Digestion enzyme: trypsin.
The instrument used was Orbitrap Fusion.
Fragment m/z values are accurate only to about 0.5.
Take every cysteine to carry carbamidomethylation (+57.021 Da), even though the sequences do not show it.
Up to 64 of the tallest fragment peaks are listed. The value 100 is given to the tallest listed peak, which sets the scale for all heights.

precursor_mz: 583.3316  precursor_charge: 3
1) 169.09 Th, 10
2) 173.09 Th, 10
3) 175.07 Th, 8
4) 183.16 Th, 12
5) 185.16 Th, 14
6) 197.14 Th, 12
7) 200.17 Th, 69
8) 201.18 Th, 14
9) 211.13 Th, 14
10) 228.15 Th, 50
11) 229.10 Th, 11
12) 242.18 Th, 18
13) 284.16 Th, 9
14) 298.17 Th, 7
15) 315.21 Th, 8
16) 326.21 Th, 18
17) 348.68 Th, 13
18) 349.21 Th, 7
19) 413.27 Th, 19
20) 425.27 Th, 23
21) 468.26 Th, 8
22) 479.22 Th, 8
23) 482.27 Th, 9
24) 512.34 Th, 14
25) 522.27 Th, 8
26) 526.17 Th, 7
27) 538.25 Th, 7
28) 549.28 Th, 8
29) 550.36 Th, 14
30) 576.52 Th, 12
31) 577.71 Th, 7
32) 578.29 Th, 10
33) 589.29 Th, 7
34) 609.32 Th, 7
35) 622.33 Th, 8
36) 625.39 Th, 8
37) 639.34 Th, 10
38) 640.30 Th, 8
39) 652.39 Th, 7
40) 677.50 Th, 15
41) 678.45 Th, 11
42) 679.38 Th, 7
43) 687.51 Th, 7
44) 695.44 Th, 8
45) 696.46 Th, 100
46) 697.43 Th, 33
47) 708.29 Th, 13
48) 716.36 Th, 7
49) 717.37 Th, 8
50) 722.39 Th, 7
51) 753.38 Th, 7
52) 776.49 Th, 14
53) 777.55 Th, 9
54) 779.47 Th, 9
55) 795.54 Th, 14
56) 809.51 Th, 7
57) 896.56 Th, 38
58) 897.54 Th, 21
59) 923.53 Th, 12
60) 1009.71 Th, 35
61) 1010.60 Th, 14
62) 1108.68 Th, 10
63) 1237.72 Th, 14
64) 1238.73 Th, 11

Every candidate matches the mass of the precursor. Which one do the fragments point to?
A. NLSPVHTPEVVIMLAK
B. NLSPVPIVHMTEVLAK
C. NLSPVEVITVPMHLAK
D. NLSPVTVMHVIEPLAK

Answer: C
Series b and y, matched ions: 6 for A, 5 for B, 12 for C and 4 for D.

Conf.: 99%
Labelled peaks:
  200.17 a2 or y2-H2O
  211.13 b2-NH3
  228.15 b2
  298.17 b3-NH3
  315.21 b3
  622.33 b6-H2O
  696.46 y6
  697.43 y6 iso1
  717.37 y13(2+)
  722.39 b7-NH3
  795.54 y7
  896.56 y8
  897.54 y8 iso1
  1009.71 y9
  1010.60 y9 iso1
  1108.68 y10
  1237.72 y11
  1238.73 y11 iso1